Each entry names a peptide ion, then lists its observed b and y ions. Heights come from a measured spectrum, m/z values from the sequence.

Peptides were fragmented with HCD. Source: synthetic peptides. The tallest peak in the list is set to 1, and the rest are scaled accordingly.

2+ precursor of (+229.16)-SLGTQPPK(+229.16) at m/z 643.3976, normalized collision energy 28
317.202:0.16 [b1]
376.276:0.21 [y1]
430.286:0.16 [b2]
473.328:0.16 [y2]
487.308:0.10 [b3]
570.381:1.00 [y3]
588.355:0.15 [b4]
698.440:0.12 [y4]
716.414:0.80 [b5]
799.488:0.05 [y5]
813.467:0.04 [b6]
856.509:0.17 [y6]
969.593:0.08 [y7]

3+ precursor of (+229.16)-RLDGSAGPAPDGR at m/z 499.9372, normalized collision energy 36
175.119:0.12 [y1]
193.639:0.05 [b1²⁺]
222.614:0.05 [y4²⁺]
232.140:1.00 [y2]
250.181:0.01 [b2²⁺]
306.659:0.08 [y6²⁺]
307.695:0.79 [b3²⁺]
335.169:0.03 [y7²⁺]
336.206:0.03 [b4²⁺]
347.167:0.03 [y3]
379.722:0.08 [b5²⁺]
386.271:0.02 [b1]
415.240:0.09 [b6²⁺]
443.751:0.29 [b7²⁺]
444.220:0.29 [y4]
492.277:0.26 [b8²⁺]
515.257:0.14 [y5]
527.796:0.28 [b9²⁺]
576.322:0.02 [b10²⁺]
612.310:0.17 [y6]
614.382:0.05 [b3]
633.836:0.48 [b11²⁺]
662.346:0.03 [b12²⁺]
669.331:0.14 [y7]
740.369:0.05 [y8]
758.436:0.03 [b5]
827.401:0.03 [y9]
829.473:0.05 [b6]
884.422:0.27 [y10]
886.494:0.20 [b7]
999.449:0.01 [y11]
1054.584:0.05 [b9]
1112.533:0.02 [y12]

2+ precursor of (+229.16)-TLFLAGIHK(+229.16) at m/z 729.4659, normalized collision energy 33
331.218:0.51 [b1]
376.276:0.96 [y1]
434.284:0.03 [y6²⁺]
444.302:0.62 [b2]
507.819:0.03 [y7²⁺]
513.335:1.00 [y2]
541.832:0.03 [b8²⁺]
564.361:0.09 [y8²⁺]
591.370:0.70 [b3]
626.419:0.15 [y3]
683.440:0.76 [y4]
704.454:0.65 [b4]
754.477:0.74 [y5]
775.492:0.48 [b5]
832.513:0.48 [b6]
867.561:0.40 [y6]
945.597:0.52 [b7]
1014.630:0.36 [y7]
1082.656:0.23 [b8]
1127.714:0.20 [y8]